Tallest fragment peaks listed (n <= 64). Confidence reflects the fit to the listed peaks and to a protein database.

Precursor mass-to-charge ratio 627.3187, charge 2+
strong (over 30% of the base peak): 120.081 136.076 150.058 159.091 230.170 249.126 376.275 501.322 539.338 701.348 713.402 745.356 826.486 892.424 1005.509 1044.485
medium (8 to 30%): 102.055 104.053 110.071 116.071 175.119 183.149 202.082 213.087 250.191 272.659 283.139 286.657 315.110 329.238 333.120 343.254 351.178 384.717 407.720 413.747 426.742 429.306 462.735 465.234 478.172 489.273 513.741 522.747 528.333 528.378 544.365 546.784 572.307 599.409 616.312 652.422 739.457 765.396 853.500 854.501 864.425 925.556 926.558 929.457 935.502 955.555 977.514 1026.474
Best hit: [+229.1629]-VDGDEFLVM
Estimated confidence: almost certain, 99%
Could also be: none
Mods: a TMT 6/10/11-plex tag on the N-terminus; Formula: C53[13C]4H89N10[15N]O18S; Theoretical neutral mass: 1252.6212 Da; Mass error: +1.3 ppm; Bonds covered: 6 of 8; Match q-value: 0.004; From protein: Co-chaperonin GroES (groES, A0A6P1ZKX3); Residues: 77-85; Species: Oceanidesulfovibrio marinus; Termini: one end was not made by the enzyme
Fragment assignments:
immonium E: 102.055
immonium M: 104.053
immonium F: 120.081
y1: 150.058
cleaved tag: 230.170
y2: 249.126
b1: 329.238
int. EFLV: 489.273
b4: 616.312
b5: 745.356
a6: 864.425
b6: 892.424
a7: 977.514
b7: 1005.509

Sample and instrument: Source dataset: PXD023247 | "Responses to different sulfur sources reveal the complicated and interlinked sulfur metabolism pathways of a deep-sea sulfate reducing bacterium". Biological source: Oceanidesulfovibrio marinus. Recorded for this sample: run type: fraction series; strain: CS1; material: cells. The peptides result from digestion with trypsin. For these measurements the instrument was Q Exactive Plus and fragmentation was done by HCD.